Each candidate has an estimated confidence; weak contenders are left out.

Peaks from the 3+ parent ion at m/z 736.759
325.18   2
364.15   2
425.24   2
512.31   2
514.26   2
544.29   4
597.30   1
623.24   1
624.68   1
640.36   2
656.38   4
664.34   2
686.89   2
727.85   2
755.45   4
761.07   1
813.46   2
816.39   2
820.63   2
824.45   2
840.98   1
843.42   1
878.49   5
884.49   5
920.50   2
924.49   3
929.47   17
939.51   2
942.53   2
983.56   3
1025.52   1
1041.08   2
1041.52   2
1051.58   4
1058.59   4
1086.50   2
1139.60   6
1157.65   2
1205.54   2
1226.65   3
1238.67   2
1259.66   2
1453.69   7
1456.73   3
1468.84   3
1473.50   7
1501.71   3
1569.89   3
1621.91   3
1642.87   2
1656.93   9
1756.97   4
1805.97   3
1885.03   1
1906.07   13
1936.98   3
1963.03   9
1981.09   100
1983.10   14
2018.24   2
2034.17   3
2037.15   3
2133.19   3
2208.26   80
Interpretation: KVPQVSTPTLVEVSRNLGKVG (secure)
Modified residues: none
Formula: C97H170N28O30
Share of listed intensity explained: 62%
Bonds covered: 13 of 20
From protein: Albumin (ALB, P02768)
Measured neutral mass: 2207.255 Da
Residues the ladder does not order: K1-V2, P8-L10, V13-R15, N16-G18
Peaks accounted for:
325.18   2 "internal VPQ"
364.15   2 "unknown"
425.24   2 "unknown"
512.31   2 "unknown"
514.26   2 "unknown"
544.29   4 "unknown"
597.30   1 "unknown"
623.24   1 "unknown"
624.68   1 "unknown"
640.36   2 "b(12)²⁺"
656.38   4 "unknown"
664.34   2 "unknown"
686.89   2 "unknown"
727.85   2 "unknown"
755.45   4 "unknown"
761.07   1 "unknown"
813.46   2 "y(8)-NH3"
816.39   2 "unknown"
820.63   2 "unknown"
824.45   2 "unknown"
840.98   1 "unknown"
843.42   1 "unknown"
878.49   5 "y(17)²⁺"
884.49   5 "unknown"
920.50   2 "b(9)-H2O"
924.49   3 "unknown"
929.47   17 "unknown"
939.51   2 "unknown"
942.53   2 "y(18)²⁺"
983.56   3 "unknown"
1025.52   1 "unknown"
1041.08   2 "unknown"
1041.52   2 "unknown"
1051.58   4 "b(10)"
1058.59   4 "y(10)"
1086.50   2 "unknown"
1139.60   6 "unknown"
1157.65   2 "y(11)"
1205.54   2 "unknown"
1226.65   3 "unknown"
1238.67   2 "unknown"
1259.66   2 "unknown"
1453.69   7 "unknown"
1456.73   3 "unknown"
1468.84   3 "y(14)"
1473.50   7 "unknown"
1501.71   3 "unknown"
1569.89   3 "y(15)"
1621.91   3 "b(15)"
1642.87   2 "unknown"
1656.93   9 "y(16)"
1756.97   4 "unknown"
1805.97   3 "unknown"
1885.03   1 "unknown"
1906.07   13 "b(18)"
1936.98   3 "unknown"
1963.03   9 "unknown"
1981.09   100 "y(19)"
1983.10   14 "unknown"
2018.24   2 "unknown"
2034.17   3 "b(19)"
2037.15   3 "unknown"
2133.19   3 "b(20)"
2208.26   80 "precursor"
Probably mixed in: RETNLDSLPLVDT (2+), giving y(5) 544.29, b(8) 929.47, b(10) 1139.60, b(11) 1238.67

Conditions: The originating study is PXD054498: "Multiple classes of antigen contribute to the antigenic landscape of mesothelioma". Sample from Homo sapiens. Take into account that no protease digestion was applied to these peptides. Note that the instrument was Bruker Daltonics timsTOF series.